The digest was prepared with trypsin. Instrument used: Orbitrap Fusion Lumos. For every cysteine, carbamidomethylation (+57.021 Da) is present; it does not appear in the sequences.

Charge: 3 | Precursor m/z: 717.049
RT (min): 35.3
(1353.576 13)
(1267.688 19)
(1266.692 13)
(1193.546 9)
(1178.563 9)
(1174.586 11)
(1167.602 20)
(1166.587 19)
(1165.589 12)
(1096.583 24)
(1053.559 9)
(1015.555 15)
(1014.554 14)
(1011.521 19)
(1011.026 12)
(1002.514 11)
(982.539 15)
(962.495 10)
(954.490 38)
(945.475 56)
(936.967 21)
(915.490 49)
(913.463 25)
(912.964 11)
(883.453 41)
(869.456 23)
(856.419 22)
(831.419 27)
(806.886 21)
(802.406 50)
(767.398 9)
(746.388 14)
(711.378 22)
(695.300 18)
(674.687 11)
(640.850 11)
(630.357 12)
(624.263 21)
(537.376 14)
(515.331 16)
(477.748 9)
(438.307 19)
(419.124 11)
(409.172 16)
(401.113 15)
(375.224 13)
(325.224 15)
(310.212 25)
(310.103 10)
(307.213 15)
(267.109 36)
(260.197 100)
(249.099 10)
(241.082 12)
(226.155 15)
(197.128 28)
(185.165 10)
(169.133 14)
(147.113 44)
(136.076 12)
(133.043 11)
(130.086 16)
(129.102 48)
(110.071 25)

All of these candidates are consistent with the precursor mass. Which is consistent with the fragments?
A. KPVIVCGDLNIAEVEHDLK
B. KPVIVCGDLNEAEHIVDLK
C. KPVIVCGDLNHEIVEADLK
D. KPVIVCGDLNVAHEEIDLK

Which one? D, KPVIVCGDLNVAHEEIDLK. Matched b and y ions by option: 19 for A, 19 for B, 19 for C and 25 for D.

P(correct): 0.99
Ions assigned:
m/z 260.197: y2
m/z 945.475: b17++
m/z 129.102: y1-H2O
m/z 147.113: y1
m/z 883.453: y7
m/z 954.490: y8
m/z 267.109: internal HE
m/z 197.128: internal PV
m/z 831.419: b15++
m/z 310.212: internal PVI
m/z 110.071: immonium H
m/z 1096.583: b10
m/z 869.456: b8
m/z 711.378: precursor-NH3+++
m/z 856.419: y15++
m/z 936.967: b17-NH3++
m/z 806.886: y14++
m/z 1167.602: y10
m/z 1011.521: y18++ isotope
m/z 1267.688: b12 isotope
m/z 438.307: b4
m/z 130.086: y1-NH3
m/z 226.155: b2
m/z 325.224: b3
m/z 982.539: b9
m/z 307.213: b3-H2O
m/z 746.388: y6
m/z 169.133: internal PV-CO
m/z 537.376: b5
m/z 375.224: y3
m/z 1266.692: b12
m/z 1011.026: y18++
m/z 133.043: immonium C(cam)
m/z 640.850: y11++
m/z 1002.514: y18-NH3++
m/z 912.964: y16++
m/z 249.099: internal HE-H2O
m/z 962.495: y17++
m/z 1053.559: y9
m/z 477.748: y8++